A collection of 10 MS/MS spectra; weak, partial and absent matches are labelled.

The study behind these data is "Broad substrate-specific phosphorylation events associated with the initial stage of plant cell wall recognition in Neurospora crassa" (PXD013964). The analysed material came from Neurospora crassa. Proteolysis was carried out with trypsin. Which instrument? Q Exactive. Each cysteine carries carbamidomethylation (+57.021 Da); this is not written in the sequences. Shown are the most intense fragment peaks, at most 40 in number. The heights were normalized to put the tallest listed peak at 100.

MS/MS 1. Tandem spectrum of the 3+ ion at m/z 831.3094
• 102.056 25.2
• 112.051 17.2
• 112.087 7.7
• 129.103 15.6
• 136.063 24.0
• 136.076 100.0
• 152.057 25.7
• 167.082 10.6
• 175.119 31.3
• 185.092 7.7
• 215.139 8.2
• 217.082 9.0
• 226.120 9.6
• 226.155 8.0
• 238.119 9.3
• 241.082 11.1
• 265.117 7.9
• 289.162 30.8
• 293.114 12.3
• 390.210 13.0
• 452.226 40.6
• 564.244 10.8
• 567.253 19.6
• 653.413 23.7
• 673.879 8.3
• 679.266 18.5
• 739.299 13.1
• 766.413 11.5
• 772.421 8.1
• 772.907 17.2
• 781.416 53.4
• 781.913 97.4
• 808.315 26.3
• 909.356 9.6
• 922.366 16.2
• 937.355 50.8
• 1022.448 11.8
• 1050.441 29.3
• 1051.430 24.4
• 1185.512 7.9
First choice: RYEDDEELYEENS[Phospho]GDDYGGR as its M+1 isotope (98%)
Calculated mass: 2489.9133 Da
Matched peaks: 136.076 is Imm-Y, 937.355 is b7, 452.226 is y4, 175.119 is y1, 289.162 is y3, 1050.441 is b8, 808.315 is b6, 102.056 is Imm-E, 567.253 is y5, 679.266 is b5, 922.366 is y9-H3PO4, 739.299 is y7, 293.114 is int YE, 1022.448 is a8, 564.244 is b4, 909.356 is a7, 265.117 is int YE-CO, 112.087 is Imm-R-NH3

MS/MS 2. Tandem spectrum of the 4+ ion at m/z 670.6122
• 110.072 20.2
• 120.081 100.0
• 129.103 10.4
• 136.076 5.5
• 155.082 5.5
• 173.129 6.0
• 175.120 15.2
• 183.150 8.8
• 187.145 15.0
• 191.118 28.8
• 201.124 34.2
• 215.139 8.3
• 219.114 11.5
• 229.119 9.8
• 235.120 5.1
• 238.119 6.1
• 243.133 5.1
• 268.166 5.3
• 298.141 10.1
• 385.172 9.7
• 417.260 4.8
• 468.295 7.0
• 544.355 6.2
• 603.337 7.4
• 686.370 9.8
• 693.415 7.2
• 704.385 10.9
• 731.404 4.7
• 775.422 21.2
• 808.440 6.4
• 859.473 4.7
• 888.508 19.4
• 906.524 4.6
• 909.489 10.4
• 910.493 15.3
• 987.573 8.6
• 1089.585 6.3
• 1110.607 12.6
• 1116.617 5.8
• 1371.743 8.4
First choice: FAGLIHPGIIGCAPSAEVLATWNKR as its M+1 isotope (90%)
Calculated mass: 2677.4163 Da
Matched peaks: 120.081 is Imm-F, 201.124 is int EV-CO, 191.118 is a2, 775.422 is y6, 110.072 is Imm-H, 888.508 is y7, 175.120 is y1, 219.114 is b2, 704.385 is y5, 686.370 is y12 2+, 229.119 is int EV, 385.172 is int PSAE, 987.573 is y8, 1371.743 is y12, 603.337 is y4, 1116.617 is y9, 155.082 is int PG, 268.166 is int PGI, 235.120 is int HP, 417.260 is y3, 906.524 is b9

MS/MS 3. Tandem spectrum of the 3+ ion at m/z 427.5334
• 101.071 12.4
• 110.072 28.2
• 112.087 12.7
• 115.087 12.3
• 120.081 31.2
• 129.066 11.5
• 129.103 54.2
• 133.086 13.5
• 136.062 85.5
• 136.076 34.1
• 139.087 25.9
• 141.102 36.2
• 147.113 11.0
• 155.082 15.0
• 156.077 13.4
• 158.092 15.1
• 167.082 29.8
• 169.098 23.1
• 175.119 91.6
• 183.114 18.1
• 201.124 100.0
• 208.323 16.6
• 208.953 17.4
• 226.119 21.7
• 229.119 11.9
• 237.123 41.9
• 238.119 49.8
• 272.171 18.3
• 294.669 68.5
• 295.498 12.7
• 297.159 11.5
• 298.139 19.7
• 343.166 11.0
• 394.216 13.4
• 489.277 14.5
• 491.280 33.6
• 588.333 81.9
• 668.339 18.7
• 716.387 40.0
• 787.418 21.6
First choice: DLS[Phospho]PAGAPGMKR as its M+1 isotope (99%)
Calculated mass: 1278.5792 Da
Matched peaks: 201.124 is a2, 175.119 is y1, 588.333 is y5, 294.669 is y5 2+, 716.387 is y7, 141.102 is int PA-CO, 491.280 is y4, 169.098 is int PA, 226.119 is int PAG, 787.418 is y8, 298.139 is b3-H3PO4, 158.092 is y1-NH3, 155.082 is int PG, 394.216 is y8 2+, 112.087 is Imm-R-NH3, 295.498 is y9 3+, 101.071 is int AG-CO, 229.119 is b2, 297.159 is int PAGA, 129.066 is int AG

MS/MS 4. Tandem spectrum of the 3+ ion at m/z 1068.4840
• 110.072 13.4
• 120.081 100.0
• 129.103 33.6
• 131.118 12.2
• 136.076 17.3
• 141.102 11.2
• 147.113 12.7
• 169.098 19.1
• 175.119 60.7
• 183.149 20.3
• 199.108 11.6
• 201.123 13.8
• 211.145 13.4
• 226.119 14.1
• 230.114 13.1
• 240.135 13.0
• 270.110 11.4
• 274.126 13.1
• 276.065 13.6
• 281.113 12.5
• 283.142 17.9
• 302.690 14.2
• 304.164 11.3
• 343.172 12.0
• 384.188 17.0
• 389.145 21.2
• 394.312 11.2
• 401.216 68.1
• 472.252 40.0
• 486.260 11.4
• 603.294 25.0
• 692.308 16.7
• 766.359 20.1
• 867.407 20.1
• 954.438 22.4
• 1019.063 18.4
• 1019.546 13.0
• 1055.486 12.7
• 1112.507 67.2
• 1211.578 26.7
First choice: LCDFGVSGELVNSVADT[Phospho]FVGTSTYMAPER as its M+1 isotope (35%); else LCDFGVSGELVNS[Phospho]VADTFVGTSTYMAPER as its M+1 isotope (30%); else LCDFGVS[Phospho]GELVNSVADTFVGTSTYMAPER as its M+1 isotope (25%)
Matched peaks (best match): 120.081 is Imm-F, 401.216 is y3, 1112.507 is y10, 175.119 is y1, 472.252 is y4, 1211.578 is y11, 603.294 is y5, 954.438 is y8, 867.407 is y7, 766.359 is y6, 169.098 is int AP, 136.076 is Imm-Y, 384.188 is y3-NH3, 692.308 is b6, 276.065 is int CD, 274.126 is b2, 1055.486 is y9, 304.164 is y2, 141.102 is int AP-CO

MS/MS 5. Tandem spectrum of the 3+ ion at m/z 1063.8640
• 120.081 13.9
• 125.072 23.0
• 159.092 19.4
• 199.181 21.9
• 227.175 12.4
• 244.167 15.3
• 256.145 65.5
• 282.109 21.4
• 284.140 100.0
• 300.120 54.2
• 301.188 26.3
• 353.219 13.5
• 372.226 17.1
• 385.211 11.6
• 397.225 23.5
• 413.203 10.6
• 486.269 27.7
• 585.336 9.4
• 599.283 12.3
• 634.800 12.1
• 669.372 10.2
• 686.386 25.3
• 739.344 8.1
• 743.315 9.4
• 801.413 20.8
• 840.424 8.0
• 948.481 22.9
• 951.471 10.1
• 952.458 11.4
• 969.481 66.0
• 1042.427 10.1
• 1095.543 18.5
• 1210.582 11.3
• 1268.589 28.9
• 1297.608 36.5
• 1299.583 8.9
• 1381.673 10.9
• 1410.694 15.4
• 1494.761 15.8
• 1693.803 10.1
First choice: LLFGHTNGEPSDILPWLSDFFDTVNAGPK as its M+2 isotope (99%)
Calculated mass: 3186.5662 Da
Matched peaks: 284.140 is int PW, 969.481 is b9, 256.145 is int PW-CO, 300.120 is int PSD, 1297.608 is y12, 1268.589 is b12, 486.269 is y5, 301.188 is y3, 686.386 is y7, 397.225 is int LPW, 948.481 is y9, 199.181 is a2, 282.109 is int PSD-H2O, 801.413 is y8, 159.092 is Imm-W, 1095.543 is y10, 372.226 is y4, 1494.761 is b14, 1410.694 is y13, 244.167 is y2, 120.081 is Imm-F, 227.175 is b2, 599.283 is int PWLSD, 634.800 is b12 2+, 952.458 is b9-NH3, 1210.582 is y11, 1381.673 is b13, 413.203 is int PSDI, 669.372 is b6, 1693.803 is y15, 951.471 is b9-H2O, 585.336 is y6

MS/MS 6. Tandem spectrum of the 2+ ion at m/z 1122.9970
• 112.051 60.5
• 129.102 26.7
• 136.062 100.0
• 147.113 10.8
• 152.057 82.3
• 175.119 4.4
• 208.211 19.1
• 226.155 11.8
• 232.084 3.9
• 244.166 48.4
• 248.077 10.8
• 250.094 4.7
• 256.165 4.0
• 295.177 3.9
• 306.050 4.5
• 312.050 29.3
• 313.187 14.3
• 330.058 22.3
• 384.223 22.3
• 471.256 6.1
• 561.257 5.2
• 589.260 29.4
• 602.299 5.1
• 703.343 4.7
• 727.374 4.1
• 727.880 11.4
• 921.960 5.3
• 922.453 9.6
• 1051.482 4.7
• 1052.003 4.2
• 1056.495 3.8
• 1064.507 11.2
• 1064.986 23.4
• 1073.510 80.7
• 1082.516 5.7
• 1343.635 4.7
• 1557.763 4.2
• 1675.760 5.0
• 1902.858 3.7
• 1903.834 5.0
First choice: SSEERPPTATTNATTMSAS[Phospho]PK as its M+1 isotope (98%)
Calculated mass: 2242.9777 Da
Matched peaks: 1073.510 is prec-H3PO4 2+, 244.166 is y2, 589.260 is b5, 129.102 is y1-H2O, 384.223 is y4-H3PO4, 313.187 is y3-H3PO4, 226.155 is y2-H2O, 147.113 is y1, 471.256 is y5-H3PO4, 921.960 is y18-H3PO4 2+, 602.299 is y6-H3PO4, 1675.760 is b16, 703.343 is y7-H3PO4, 1557.763 is y16-H3PO4, 1056.495 is b10, 1902.858 is b19-H3PO4

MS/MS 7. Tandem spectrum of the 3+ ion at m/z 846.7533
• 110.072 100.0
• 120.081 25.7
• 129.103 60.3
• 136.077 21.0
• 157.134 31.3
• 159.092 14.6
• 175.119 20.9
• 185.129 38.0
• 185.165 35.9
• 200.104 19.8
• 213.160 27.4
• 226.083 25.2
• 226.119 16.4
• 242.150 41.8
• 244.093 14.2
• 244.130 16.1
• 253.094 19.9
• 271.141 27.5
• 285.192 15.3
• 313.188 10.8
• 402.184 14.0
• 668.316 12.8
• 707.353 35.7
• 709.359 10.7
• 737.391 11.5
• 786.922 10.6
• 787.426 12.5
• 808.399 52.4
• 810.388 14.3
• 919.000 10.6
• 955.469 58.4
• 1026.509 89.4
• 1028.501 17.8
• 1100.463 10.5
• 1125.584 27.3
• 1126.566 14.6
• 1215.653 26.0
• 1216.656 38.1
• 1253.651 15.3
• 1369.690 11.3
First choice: IAGAAMASHMDIDKVAFTGSTMVGR as its M+1 isotope (90%)
Calculated mass: 2536.2236 Da
Matched peaks: 110.072 is Imm-H, 1026.509 is y10, 955.469 is y9, 808.399 is y8, 242.150 is b3, 185.129 is b2, 707.353 is y7, 157.134 is a2, 271.141 is int AGAA, 1125.584 is y11, 120.081 is Imm-F, 175.119 is y1, 200.104 is int AGA, 244.130 is int DK, 285.192 is a4, 810.388 is b9, 313.188 is b4

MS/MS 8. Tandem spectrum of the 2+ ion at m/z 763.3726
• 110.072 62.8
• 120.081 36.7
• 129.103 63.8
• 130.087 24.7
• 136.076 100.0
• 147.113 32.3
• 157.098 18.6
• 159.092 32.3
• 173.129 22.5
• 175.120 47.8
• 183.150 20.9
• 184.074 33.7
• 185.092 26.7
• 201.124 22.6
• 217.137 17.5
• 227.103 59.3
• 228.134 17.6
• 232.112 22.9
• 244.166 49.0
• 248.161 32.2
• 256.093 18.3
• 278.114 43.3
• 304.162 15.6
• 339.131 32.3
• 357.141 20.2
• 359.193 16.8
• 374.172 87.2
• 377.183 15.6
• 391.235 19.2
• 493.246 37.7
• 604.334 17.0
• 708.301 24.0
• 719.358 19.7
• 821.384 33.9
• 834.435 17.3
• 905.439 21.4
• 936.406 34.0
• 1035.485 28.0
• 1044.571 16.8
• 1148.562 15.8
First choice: GGYVLVDLGSMEER as its M+1 isotope (99%)
Calculated mass: 1523.7290 Da
Matched peaks: 136.076 is Imm-Y, 175.120 is y1, 278.114 is b3, 936.406 is y8, 821.384 is y7, 1035.485 is y9, 708.301 is y6, 1148.562 is y10, 304.162 is y2, 377.183 is b4

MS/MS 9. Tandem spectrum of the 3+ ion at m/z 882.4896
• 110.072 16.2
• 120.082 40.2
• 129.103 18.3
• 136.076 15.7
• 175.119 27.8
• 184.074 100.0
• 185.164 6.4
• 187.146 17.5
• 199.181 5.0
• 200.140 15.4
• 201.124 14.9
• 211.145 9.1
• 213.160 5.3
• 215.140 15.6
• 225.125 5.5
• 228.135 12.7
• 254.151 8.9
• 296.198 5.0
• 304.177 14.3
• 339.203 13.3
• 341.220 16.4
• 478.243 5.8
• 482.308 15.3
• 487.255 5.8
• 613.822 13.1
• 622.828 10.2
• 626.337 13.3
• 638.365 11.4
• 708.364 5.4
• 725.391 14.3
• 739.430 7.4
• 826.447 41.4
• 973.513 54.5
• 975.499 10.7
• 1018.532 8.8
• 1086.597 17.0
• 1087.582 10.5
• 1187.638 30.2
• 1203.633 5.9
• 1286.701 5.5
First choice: RFPPQLSM[Oxidation]LGTLVTIFTSSFTKR as its M+2 isotope (99%)
Calculated mass: 2642.4254 Da
Matched peaks: 973.513 is y8, 826.447 is b7, 120.082 is Imm-F, 1187.638 is y10, 175.119 is y1, 187.146 is int TL-CO, 1086.597 is b9, 215.140 is int TL, 201.124 is int LS, 304.177 is b2, 725.391 is y6, 626.337 is b5, 339.203 is int PQL, 613.822 is b11-H2O 2+, 638.365 is y5, 622.828 is b11 2+, 739.430 is b6, 185.164 is int LV-CO, 478.243 is b8-H2O 2+, 487.255 is b8 2+, 1286.701 is y11, 708.364 is y6-NH3, 213.160 is int LV

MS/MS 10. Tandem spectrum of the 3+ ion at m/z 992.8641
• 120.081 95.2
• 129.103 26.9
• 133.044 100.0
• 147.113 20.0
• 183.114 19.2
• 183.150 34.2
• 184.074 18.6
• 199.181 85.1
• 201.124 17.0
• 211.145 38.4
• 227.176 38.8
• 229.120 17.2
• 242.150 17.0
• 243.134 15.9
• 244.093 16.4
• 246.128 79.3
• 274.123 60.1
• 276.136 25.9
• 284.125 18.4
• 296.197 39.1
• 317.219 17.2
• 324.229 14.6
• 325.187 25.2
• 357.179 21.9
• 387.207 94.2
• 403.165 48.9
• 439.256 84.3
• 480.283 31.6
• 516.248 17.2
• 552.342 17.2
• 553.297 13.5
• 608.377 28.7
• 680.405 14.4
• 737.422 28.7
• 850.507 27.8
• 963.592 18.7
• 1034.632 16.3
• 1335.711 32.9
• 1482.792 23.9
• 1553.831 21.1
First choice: LLCLENPLLDIQAFGDEALLEKYGLK as its M+1 isotope (85%); else LLCLEN[Deamidated]PLLDIQAFGDEALLEKYGLK (10%)
Calculated mass: 2974.5725 Da
Matched peaks (best match): 133.044 is Imm-C(cam), 120.081 is Imm-F, 387.207 is b3, 199.181 is a2, 439.256 is int PLLD, 246.128 is int LC-CO, 274.123 is int LC, 403.165 is int CLE, 227.176 is b2, 211.145 is int PL, 183.150 is int PL-CO, 1335.711 is y12, 480.283 is y4, 608.377 is y5, 737.422 is y6, 850.507 is y7, 129.103 is y1-H2O, 276.136 is int AFG, 325.187 is int NPL, 1482.792 is y13, 357.179 is int LEN, 1553.831 is y14, 147.113 is y1, 963.592 is y8, 229.120 is int LD, 552.342 is int PLLDI, 317.219 is y3, 516.248 is int LCLE, 242.150 is int IQ, 201.124 is int LD-CO, 244.093 is int EN, 1034.632 is y9, 243.134 is int LE, 324.229 is int PLL